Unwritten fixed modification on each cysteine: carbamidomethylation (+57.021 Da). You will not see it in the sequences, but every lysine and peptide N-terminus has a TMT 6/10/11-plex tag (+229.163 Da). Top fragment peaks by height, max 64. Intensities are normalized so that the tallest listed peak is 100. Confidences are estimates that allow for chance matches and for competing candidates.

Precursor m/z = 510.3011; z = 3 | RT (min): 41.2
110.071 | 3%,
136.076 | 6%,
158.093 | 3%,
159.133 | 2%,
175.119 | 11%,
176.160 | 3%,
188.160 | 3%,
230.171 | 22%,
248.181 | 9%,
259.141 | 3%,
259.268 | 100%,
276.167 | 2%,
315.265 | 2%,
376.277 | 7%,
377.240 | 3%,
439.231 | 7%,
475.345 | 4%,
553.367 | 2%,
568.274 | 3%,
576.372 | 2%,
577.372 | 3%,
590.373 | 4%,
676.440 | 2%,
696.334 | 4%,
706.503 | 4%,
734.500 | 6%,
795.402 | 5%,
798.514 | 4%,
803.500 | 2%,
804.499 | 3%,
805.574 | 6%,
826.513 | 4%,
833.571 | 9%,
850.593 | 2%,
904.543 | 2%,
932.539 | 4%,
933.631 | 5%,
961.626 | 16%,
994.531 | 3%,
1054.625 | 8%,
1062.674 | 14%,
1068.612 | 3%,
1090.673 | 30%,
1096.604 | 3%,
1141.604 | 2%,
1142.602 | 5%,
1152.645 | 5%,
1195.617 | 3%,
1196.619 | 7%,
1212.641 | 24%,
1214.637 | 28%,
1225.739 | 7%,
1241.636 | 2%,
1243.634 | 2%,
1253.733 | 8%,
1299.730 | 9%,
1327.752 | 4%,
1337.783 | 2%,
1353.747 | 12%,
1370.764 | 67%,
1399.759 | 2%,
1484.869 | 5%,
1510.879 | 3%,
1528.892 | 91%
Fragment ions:
* 175.119 = y1
* 276.167 = y2
* 439.231 = y3
* 568.274 = y4
* 696.334 = y5
* 795.402 = y6
* 377.240 = b1
* 734.500 = b2
* 833.571 = b3
* 961.626 = b4
* 1090.673 = b5
* 1253.733 = b6
* 158.093 = y1-NH3
* 259.141 = y2-NH3
* 706.503 = a2
* 805.574 = a3
* 933.631 = a4
* 1062.674 = a5
* 1225.739 = a6
* 1528.892 = precursor
* 136.076 = imm Y
* 230.171 = cleaved tag
Sequence: FKVQEYTR (99%)
Modifications: only the fixed ones
Intensity explained: 42%
Backbone bonds with an ion: 7 of 7
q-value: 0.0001
From protein: Small ribosomal subunit protein uS14B (rpsN1, P12878)
Protein's organism: Bacillus subtilis
Precursor neutral mass: 1527.881 Da
Order not shown by the fragments: none

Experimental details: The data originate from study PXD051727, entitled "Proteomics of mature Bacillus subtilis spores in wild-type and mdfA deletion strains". The sample comes from Bacillus subtilis PY79. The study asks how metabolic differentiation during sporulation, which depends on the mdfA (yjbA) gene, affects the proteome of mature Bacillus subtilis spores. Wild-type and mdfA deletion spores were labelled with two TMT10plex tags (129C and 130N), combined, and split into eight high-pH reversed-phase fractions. The sample: strain: PY79; material: mature spores; extract: high pH reversed-phase peptide fraction; fraction: 6. Digestion was done with trypsin. Spectra from Orbitrap Fusion.